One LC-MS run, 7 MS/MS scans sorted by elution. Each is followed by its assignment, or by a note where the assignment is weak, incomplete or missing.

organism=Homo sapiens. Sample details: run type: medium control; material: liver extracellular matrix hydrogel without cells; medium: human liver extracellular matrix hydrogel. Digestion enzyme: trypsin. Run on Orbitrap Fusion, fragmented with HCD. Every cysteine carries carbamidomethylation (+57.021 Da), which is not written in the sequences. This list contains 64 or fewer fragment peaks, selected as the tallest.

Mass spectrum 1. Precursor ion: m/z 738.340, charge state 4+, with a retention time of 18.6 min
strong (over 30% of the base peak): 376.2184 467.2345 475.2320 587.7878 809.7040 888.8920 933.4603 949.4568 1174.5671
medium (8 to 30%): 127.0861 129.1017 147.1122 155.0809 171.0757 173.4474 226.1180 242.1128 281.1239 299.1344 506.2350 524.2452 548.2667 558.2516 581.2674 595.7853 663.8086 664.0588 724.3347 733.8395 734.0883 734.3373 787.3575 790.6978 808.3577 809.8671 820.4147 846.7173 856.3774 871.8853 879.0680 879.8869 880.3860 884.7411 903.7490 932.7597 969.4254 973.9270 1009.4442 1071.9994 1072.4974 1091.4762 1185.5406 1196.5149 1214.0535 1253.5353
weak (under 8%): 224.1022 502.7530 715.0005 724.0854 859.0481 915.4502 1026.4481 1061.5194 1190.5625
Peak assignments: 127.09 is a2, 129.10 is y1-H2O, 147.11 is y1, 155.08 is b2, 171.08 is int. GP[+15.9949], 224.10 is b3-H2O, 226.12 is int. PQ, 242.11 is b3, 281.12 is b4-H2O, 299.13 is b4, 376.22 is y4, 467.23 is y10++, 502.75 is y11++, 506.24 is b6-H2O, 524.25 is b6, 548.27 is y6, 558.25 is int. P[+15.9949]GSKGD, 581.27 is b7, 587.79 is y13++, 715.00 is y23+++, 724.09 is y32++++, 724.33 is y16++, 733.84 is p-H2O++++, 734.09 is p-NH3++++, 734.34 is p-NH3++++ isotope, 790.70 is y26+++, 808.36 is b10, 809.70 is y27+++, 809.87 is y18++, 820.41 is y9, 859.05 is b29+++, 879.89 is b20-H2O++, 880.39 is b20-NH3++, 884.74 is y29+++, 888.89 is b20++, 903.75 is y30+++, 915.45 is y10-H2O, 932.76 is y31+++, 933.46 is y10, 973.93 is b22++, 1009.44 is b23++, 1061.52 is y12, 1072.00 is y23++, 1072.50 is y23++ isotope, 1091.48 is b13, 1174.57 is y13, 1185.54 is y26++, 1214.05 is y27++
Proposed peptides: {"GPSGPQGP[+15.9949]GGP[+15.9949]P[+15.9949]GP[+15.9949]KGNSGEP[+15.9949]GAP[+15.9949]GSKGDTGAK": "70%", "another sequence or form": "30%"}

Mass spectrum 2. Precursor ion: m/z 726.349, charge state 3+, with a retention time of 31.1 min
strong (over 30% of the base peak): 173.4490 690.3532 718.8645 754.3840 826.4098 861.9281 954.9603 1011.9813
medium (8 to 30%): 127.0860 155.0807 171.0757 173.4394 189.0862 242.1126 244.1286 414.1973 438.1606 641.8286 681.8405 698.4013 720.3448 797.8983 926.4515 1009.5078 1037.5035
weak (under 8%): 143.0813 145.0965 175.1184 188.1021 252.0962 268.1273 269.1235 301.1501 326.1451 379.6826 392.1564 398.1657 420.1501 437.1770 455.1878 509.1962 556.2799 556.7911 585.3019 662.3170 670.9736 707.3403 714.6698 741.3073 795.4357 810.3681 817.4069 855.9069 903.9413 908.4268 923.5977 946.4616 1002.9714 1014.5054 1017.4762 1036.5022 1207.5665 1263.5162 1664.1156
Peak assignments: 127.09 is a2, 143.08 is int. P[+15.9949]G-CO, 155.08 is b2, 171.08 is int. P[+15.9949]G, 175.12 is y1, 252.10 is b3-NH3, 268.13 is int. GPP[+15.9949], 269.12 is b3, 326.15 is b4, 398.17 is int. PNGE, 437.18 is b5-H2O, 438.16 is b5-NH3, 455.19 is b5, 509.20 is b6-NH3, 556.79 is y11++, 585.30 is y12++, 641.83 is y13++, 681.84 is y14-NH3++, 690.35 is y14++, 707.34 is y23+++, 718.86 is y15++, 720.34 is p-H2O+++, 741.31 is b9, 754.38 is y16++, 797.90 is y17++, 817.41 is y18-H2O++, 826.41 is y18++, 861.93 is y19++, 926.45 is y20++, 954.96 is y21++, 1002.97 is y22-H2O++, 1011.98 is y22++
Proposed peptides: {"GPNGEAGSAGPP[+15.9949]GPP[+15.9949]GLRGSP[+15.9949]GSR": "65%", "another sequence or form": "35%"}

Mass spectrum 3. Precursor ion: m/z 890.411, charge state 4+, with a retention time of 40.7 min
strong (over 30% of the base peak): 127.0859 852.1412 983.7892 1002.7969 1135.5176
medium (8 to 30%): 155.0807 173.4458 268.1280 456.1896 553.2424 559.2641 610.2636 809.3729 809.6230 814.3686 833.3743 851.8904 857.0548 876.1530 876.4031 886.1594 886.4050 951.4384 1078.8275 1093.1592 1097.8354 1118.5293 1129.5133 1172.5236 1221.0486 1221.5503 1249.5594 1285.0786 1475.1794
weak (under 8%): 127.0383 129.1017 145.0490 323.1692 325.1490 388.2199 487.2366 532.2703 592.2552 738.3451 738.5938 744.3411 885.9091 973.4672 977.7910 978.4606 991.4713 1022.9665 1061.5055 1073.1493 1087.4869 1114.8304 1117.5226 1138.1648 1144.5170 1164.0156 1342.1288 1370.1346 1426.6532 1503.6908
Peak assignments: 127.09 is a2, 129.10 is y1-H2O, 155.08 is b2, 268.13 is b3, 325.15 is b4, 388.22 is y4, 456.19 is int. P[+15.9949]GPMG, 487.24 is y10++, 532.27 is y6, 553.24 is b6, 559.26 is y12++, 592.26 is b7-H2O, 610.26 is b7, 744.34 is y16++, 814.37 is y26+++, 833.37 is y27+++, 851.89 is y37++++, 852.14 is y37++++ isotope, 857.05 is y28+++, 876.15 is y38++++, 876.40 is y38++++ isotope, 885.91 is p-H2O++++, 886.16 is p-NH3++++, 886.41 is p-NH3++++ isotope, 951.44 is y31+++, 973.47 is y10, 983.79 is y32+++, 1002.80 is y33+++, 1022.97 is y22++, 1061.51 is b12, 1078.83 is y35+++, 1087.49 is y23++, 1097.84 is y36+++, 1117.52 is y12, 1118.53 is b13, 1135.52 is y37+++, 1138.16 is b38+++, 1164.02 is y25-NH3++, 1172.52 is y25++, 1221.05 is y26++, 1221.55 is b27++, 1249.56 is y27++, 1285.08 is y28++, 1370.13 is y30++, 1426.65 is y31++, 1475.18 is y32++, 1503.69 is y33++
Proposed peptides: {"GPP[+15.9949]GPMGPP[+15.9949]GLAGPP[+15.9949]GESGREGAP[+15.9949]GAEGSP[+15.9949]GRDGSP[+15.9949]GAK": "70%", "another sequence or form": "30%"}

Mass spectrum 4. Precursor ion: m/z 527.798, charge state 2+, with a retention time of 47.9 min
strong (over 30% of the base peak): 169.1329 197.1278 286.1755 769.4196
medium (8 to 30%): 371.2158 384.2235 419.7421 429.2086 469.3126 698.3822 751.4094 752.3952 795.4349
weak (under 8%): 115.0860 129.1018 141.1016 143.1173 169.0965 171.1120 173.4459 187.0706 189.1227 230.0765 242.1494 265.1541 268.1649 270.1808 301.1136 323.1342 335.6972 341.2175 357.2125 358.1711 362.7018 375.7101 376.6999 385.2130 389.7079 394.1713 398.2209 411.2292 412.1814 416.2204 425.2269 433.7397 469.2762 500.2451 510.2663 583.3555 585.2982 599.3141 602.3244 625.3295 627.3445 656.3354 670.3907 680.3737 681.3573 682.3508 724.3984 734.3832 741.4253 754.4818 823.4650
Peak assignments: 141.10 is int. AP-CO, 169.10 is int. AP, 169.13 is int. PV-CO, 171.11 is y2-H2O, 187.07 is b2, 189.12 is y2, 197.13 is int. PV, 230.08 is int. N[+0.9840]N, 242.15 is int. GLA, 268.16 is y3-H2O, 270.18 is int. VGL, 286.18 is y3, 301.11 is b3, 341.22 is int. VGLA, 357.21 is y4, 358.17 is int. N[+0.9840]NK, 376.70 is b8-NH3++, 385.21 is b8++, 412.18 is b4-NH3, 425.23 is b9-NH3++, 429.21 is b4, 433.74 is b9++, 510.27 is b5-H2O, 585.30 is b6, 670.39 is a7, 680.37 is b7-H2O, 681.36 is b7-NH3, 698.38 is b7, 741.43 is a8, 751.41 is b8-H2O, 752.40 is b8-NH3, 754.48 is y8, 769.42 is b8
Proposed peptides: {"AN[+0.9840]NKVGLAPVA": "95%"}
Formula: C46H79N13O15
Protein match: Pepsin A (PGA, P00791)
Position in protein: 375-385

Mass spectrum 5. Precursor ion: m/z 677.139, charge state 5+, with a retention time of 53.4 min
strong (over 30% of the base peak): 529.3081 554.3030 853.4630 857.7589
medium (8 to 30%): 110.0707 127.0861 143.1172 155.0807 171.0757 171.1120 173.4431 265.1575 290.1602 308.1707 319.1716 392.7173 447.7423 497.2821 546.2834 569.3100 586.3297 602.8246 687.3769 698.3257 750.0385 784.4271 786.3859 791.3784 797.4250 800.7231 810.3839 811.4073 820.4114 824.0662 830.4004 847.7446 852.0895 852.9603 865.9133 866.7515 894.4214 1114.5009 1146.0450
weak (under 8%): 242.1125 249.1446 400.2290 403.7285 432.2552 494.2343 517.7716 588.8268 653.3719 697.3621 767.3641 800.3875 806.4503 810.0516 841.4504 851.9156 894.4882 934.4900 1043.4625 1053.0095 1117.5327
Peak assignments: 110.07 is imm. H, 127.09 is int. GP-CO, 143.12 is a2, 155.08 is int. GP, 171.08 is int. P[+15.9949]G, 171.11 is b2, 265.16 is y5++, 290.16 is b3-H2O, 308.17 is b3, 319.17 is y3, 392.72 is y8++, 432.26 is y4, 447.74 is y10-H2O++, 494.23 is b5, 529.31 is y5, 586.33 is y6, 687.38 is y7, 698.33 is b7, 784.43 is y8, 800.39 is b25+++, 800.72 is b25+++ isotope, 811.41 is b8, 824.07 is b26+++, 841.45 is y9, 847.74 is b27+++, 857.76 is y28+++, 866.75 is b28+++
Proposed peptides: {"GLHGEFGLP[+15.9949]GPAGPRGERGPP[+15.9949]GESGAAGPTGPIGSR": "30%", "another sequence or form": "70%"}

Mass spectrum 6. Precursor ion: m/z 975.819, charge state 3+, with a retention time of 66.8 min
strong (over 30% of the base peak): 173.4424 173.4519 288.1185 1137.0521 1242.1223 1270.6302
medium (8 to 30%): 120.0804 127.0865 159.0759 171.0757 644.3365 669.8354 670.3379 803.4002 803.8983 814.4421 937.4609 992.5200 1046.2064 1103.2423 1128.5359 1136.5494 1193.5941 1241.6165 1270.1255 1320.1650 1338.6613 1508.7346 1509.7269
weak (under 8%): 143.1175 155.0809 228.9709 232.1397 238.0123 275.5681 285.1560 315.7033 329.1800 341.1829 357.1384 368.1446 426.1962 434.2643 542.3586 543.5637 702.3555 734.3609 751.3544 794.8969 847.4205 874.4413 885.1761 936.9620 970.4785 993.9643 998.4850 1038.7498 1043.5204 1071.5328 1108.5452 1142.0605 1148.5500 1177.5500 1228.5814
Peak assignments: 159.08 is b2, 232.14 is y2, 288.12 is b3, 341.18 is int. GLP[+15.9949]G, 426.20 is b5-H2O, 644.34 is y6, 669.84 is y13++, 670.34 is y13++ isotope, 803.40 is y16++, 803.90 is y16++ isotope, 814.44 is y8, 936.96 is y19++, 937.46 is y19++ isotope, 1043.52 is y21++, 1071.53 is y10, 1136.55 is y23++, 1241.62 is y12, 1270.13 is y26++, 1338.66 is y13, 1508.73 is y15, 1509.73 is y15 isotope
Proposed peptides: {"TGEVGPLGERGPP[+15.9949]GPP[+15.9949]GPP[+15.9949]GEQGLP[+15.9949]GLEGR": "35%", "another sequence or form": "65%"}

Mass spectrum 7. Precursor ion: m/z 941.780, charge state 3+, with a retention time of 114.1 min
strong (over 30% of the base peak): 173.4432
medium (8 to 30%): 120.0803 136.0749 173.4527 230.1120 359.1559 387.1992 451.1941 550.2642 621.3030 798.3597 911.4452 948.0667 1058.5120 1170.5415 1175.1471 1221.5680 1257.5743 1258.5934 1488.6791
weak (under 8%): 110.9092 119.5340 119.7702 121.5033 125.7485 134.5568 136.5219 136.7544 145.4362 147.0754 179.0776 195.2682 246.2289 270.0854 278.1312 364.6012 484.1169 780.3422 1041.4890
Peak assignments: 120.08 is imm. F, 136.07 is imm. Y, 230.11 is b2, 359.16 is b3, 387.20 is y3-CH4SO, 451.19 is y3, 550.26 is y4, 621.30 is y5, 780.34 is b7-H2O, 798.36 is b7, 911.45 is b8, 1041.49 is b9-NH3, 1058.51 is b9, 1221.57 is b10
Proposed peptides: {"TQEPDNLLFYLGSSTASDFLAVEM[+15.9949]R selected as M+3": "90%"}
Formula: C124H190N30O43S
Protein match: Laminin subunit alpha-1 (LAMA1, P25391)
Position in protein: 2148-2172